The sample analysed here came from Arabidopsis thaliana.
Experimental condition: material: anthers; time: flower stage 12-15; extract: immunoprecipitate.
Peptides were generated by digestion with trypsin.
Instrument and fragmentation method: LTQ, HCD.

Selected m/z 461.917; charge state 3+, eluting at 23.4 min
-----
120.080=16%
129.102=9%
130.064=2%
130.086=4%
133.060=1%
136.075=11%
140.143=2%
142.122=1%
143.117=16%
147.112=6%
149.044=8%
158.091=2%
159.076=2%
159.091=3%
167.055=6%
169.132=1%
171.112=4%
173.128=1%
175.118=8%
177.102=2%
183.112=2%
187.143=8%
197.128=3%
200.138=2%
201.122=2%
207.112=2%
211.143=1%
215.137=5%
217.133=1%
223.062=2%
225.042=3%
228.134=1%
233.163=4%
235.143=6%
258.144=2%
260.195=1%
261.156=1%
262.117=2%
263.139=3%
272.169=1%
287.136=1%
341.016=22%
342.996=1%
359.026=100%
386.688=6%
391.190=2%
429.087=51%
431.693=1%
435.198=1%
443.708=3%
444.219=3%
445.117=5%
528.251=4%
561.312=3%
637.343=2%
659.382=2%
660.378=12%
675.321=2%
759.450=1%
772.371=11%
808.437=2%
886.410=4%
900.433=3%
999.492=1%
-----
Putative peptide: GLLTLNPFHSER - 99%
Mods: none | Molecular formula: C62H98N18O18 | Share of listed intensity explained: 20% | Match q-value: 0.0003 | Observed mass: 1382.729 Da
Fragment annotation: 120.080 imm F, 143.117 a2, 158.091 y1-NH3, 171.112 b2, 175.118 y1, 287.136 y2-NH3, 386.688 y6++, 391.190 y3, 435.198 y7-NH3++, 443.708 y7++, 528.251 y4, 675.321 y5, 772.371 y6, 886.410 y7, 999.492 y8